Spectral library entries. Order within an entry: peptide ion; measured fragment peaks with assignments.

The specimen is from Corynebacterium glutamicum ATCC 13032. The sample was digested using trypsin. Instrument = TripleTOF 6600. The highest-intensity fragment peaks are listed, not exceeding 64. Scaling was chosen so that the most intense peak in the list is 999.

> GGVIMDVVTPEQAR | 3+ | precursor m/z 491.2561
112.083 : 152 | 120.082 : 211 | 158.099 : 243 | 169.128 : 275 | 175.120 : 420 <y1>
183.132 : 274 | 187.116 : 235 | 201.111 : 333 | 211.126 : 270 | 214.121 : 437 <b3>
217.135 : 152 | 227.105 : 183 | 245.133 : 214 | 247.081 : 243 | 269.155 : 160
299.195 : 152 | 311.156 : 122 | 314.198 : 118 | 329.179 : 126 | 331.192 : 122
339.161 : 153 | 340.157 : 214 | 343.130 : 179 | 345.194 : 152 | 346.139 : 243
355.163 : 252 <int. PEQ> | 356.212 : 122 | 357.159 : 126 | 360.158 : 209 <int. IMD> | 370.150 : 118
371.284 : 210 | 374.212 : 243 <y3> | 375.176 : 130 | 378.154 : 118 | 381.257 : 118
393.214 : 187 | 397.259 : 118 | 408.172 : 157 | 414.251 : 130 | 418.802 : 210
429.213 : 195 | 442.214 : 133 | 460.191 : 118 | 486.241 : 130 | 503.255 : 270 <y4>
506.296 : 122 | 512.295 : 88 | 526.294 : 91 | 573.272 : 243 <b6> | 583.281 : 213 <y5-17>
600.306 : 999 | 600.309 : 148 <y5> | 603.339 : 229 | 615.376 : 91 | 656.388 : 91
657.325 : 91 | 679.320 : 88 | 684.347 : 91 | 701.363 : 335 <y6> | 711.368 : 119
782.403 : 118 <y7-18> | 800.420 : 179 <y7> | 1109.514 : 164 | 1195.663 : 120
Posterior probability: 99%